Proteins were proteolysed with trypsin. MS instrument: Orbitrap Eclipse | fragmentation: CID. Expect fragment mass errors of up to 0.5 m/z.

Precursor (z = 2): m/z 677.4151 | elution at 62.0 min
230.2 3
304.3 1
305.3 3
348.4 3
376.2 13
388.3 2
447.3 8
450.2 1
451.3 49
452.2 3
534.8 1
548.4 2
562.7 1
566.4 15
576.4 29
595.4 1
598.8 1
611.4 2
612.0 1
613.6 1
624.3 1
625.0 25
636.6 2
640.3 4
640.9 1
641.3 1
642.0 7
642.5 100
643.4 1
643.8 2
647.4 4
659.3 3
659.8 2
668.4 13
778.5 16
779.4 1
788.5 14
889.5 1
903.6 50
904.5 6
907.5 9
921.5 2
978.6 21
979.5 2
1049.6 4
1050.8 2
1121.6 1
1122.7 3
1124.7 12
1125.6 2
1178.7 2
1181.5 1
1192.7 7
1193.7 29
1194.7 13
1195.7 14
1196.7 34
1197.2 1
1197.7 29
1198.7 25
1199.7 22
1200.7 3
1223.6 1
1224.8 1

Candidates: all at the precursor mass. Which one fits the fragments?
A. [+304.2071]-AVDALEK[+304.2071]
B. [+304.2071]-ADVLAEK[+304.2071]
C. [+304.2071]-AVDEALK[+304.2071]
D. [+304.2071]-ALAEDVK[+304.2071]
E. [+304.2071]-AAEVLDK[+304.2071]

E

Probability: 0.99
Marked peaks: 451.3 -> y_1, 566.4 -> y_2, 778.5 -> y_4, 907.5 -> y_5, 978.6 -> y_6, 376.2 -> b_1, 447.3 -> b_2, 576.4 -> b_3, 788.5 -> b_5, 903.6 -> b_6, 348.4 -> a_1, 647.4 -> a_4, 668.4 -> prec-18^2, 452.2 -> y_1 iso1, 779.4 -> y_4 iso1, 904.5 -> b_6 iso1, 979.5 -> y_6 iso1